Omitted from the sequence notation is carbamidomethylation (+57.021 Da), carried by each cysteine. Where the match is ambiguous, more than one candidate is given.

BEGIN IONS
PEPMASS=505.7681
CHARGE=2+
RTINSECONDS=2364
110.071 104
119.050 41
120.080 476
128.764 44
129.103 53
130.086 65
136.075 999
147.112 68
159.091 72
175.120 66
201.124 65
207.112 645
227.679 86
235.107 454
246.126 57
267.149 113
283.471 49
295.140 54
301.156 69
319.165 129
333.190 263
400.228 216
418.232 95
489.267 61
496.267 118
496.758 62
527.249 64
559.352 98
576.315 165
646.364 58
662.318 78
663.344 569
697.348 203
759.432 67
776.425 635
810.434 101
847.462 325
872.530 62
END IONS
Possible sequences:
1. YALSGSVWK	very high
Modified residues: none | Elemental formula: C48H71N11O13 | Precursor error: -1.6 ppm | Intensity explained: 64% | Taxon: Homo sapiens | Precursor neutral mass: 1009.522 Da
Assignments: Y immonium 136.08, a2 207.11, y7 776.43, y6 663.34, b2 235.11, y8 847.46, y2 333.19, y5 576.32, W immonium 159.09, y1 147.11, y1-NH3 130.09, LS internal 201.12, precursor-H2O++ 496.76, y1-H2O 129.10

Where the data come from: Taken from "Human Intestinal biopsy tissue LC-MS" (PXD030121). The sample material stems from Homo sapiens. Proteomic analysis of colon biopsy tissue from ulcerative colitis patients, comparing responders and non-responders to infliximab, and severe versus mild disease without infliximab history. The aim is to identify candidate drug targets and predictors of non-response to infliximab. Enzyme: trypsin. The instrument in this experiment was Orbitrap Exploris 480; ions were fragmented by HCD.